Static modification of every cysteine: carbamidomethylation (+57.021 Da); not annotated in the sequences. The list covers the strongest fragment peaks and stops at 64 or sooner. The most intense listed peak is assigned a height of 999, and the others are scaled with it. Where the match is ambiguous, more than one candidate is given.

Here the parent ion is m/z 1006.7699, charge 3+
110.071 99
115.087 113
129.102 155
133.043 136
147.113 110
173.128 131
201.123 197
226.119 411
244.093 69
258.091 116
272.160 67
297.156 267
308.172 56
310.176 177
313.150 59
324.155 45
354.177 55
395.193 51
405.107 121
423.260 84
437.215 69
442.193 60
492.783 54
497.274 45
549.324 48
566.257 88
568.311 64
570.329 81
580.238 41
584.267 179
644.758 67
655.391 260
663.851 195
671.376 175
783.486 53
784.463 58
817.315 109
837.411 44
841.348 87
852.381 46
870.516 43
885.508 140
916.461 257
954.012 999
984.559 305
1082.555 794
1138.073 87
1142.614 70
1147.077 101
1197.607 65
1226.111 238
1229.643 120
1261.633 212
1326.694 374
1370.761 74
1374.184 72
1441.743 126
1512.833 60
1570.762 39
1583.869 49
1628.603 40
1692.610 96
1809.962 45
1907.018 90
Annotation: 147.113 = y1 +K; 310.176 = y2 +Y; 423.260 = y3 +L; 570.329 = y4 +F; 671.376 = y5 +T; 784.463 = y6 +I; 885.508 = y7 +T; 1142.614 = y9 +QE; 1229.643 = y10 +S; 1326.694 = y11 +P; 663.851 = y11²⁺; 1570.762 = y13 +ED; 308.172 = b3 +LGH; 817.315 = b7; 580.238 = b10²⁺ +VEN; 644.758 = b11²⁺ +E; 1692.610 = b14 +CED; 129.102 = y1-H2O; 852.381 = b8-CH4SO; 1628.603 = b14-CH4SO; 313.150 = internal-PSQ; 405.107 = internal-CED; 442.193 = internal-PSQE; 110.071 = imm. H; 133.043 = imm. C(cam)
Candidate: LGHMACM[Oxidation]VENECEDPSQETITFLYK
Probability: 55%
Alternative assignments: LGHM[Oxidation]ACMVENECEDPSQETITFLYK [40%]
Too few site-determining ions to place the modification firmly.
Species: Homo sapiens

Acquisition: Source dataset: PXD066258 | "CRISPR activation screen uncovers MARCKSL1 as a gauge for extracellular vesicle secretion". The sample was taken from Homo sapiens. Proteolytic enzyme: trypsin. These are HCD spectra.